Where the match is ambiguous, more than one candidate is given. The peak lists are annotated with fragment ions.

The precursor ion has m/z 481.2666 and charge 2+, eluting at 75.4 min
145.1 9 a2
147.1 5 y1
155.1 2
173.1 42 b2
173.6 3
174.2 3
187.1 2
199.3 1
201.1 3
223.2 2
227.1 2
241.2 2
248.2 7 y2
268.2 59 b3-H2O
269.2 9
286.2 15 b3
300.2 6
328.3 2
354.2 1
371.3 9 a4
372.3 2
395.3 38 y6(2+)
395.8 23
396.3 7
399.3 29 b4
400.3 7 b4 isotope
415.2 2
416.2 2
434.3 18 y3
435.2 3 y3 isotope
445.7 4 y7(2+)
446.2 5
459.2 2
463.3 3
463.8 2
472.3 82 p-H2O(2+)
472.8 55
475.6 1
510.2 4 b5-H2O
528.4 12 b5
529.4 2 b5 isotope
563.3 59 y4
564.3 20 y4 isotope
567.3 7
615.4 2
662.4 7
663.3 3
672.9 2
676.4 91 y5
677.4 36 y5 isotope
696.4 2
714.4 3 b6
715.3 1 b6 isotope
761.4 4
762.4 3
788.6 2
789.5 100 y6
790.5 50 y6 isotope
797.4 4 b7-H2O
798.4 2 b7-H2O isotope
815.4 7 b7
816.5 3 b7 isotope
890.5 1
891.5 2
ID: ATILEWTK
Assignment confidence: 99%
Modified residues: none
Precursor error: -9.8 ppm
Explained intensity: 81%
Bonds covered: 7 of 7
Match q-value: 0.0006
Protein: Nucleoside-diphosphate kinase (AB1Y20_013853, A0AB34IGK2)
Protein positions: 186-193
Stretches of unproven order: none

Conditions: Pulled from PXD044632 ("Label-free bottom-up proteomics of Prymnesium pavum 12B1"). Source organism: Prymnesium parvum. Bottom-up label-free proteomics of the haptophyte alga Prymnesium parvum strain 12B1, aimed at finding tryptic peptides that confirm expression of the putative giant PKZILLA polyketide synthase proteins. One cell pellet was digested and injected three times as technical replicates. Conditions of this sample: strain: 12B1; material: lyophilized cell pellet; extract: tryptic peptides (urea/SDS lysate). Proteolysis: trypsin. For these measurements the instrument was Orbitrap Fusion and fragmentation was done by CID. MS2 resolution: low (0.5 m/z tolerance).